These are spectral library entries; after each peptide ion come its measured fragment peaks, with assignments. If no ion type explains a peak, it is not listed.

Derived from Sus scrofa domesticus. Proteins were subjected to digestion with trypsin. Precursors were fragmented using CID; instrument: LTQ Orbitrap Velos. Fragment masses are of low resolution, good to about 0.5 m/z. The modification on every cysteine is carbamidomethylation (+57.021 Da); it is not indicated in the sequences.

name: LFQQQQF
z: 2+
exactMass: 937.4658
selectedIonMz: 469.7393
moz: [166.15, 233.22, 243.35, 261.20, 276.34, 277.26, 294.29, 361.39, 371.34, 389.38, 390.26, 422.36, 517.39, 518.53, 533.36, 534.40, 550.42, 627.48, 645.49, 646.36, 756.52, 773.60, 774.61]
ab: [93, 10, 11, 18, 8, 56, 49, 11, 5, 45, 16, 15, 37, 12, 20, 9, 10, 10, 64, 10, 20, 100, 32]
annotation: ["y1+", "a2+", "b2-H2O+", "b2+", "y2-H2O+", "y2-NH3+", "y2+", "a3+", "b3-H2O+", "b3+", "b3+ M+1", "y3+", "b4+", "b4+ M+1", "y4-NH3+", "y4-NH3+ M+1", "y4+", "b5-H2O+", "b5+", "b5+ M+1", "b6-NH3+", "b6+", "b6+ M+1"]
Estimated confidence: 0.98

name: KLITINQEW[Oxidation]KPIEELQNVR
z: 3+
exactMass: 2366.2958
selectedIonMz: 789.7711
moz: [338.29, 355.39, 356.51, 370.27, 388.42, 516.41, 549.47, 613.62, 887.57, 923.62, 940.59, 956.80, 990.66, 1000.60, 1007.38, 1063.77, 1097.69, 1120.27]
ab: [14, 25, 8, 10, 9, 17, 17, 20, 16, 9, 23, 21, 12, 13, 61, 49, 100, 37]
annotation: ["b3-NH3+", "b3+", "b3+ M+1", "y3-H2O+", "y3+", "y4+", "y9++", "y10++", "y7+", "b8-NH3+", "b8+", "y15++", "b16++", "y8+", "y16++", "y17++", "y9+", "y18++"]
Estimated confidence: 0.90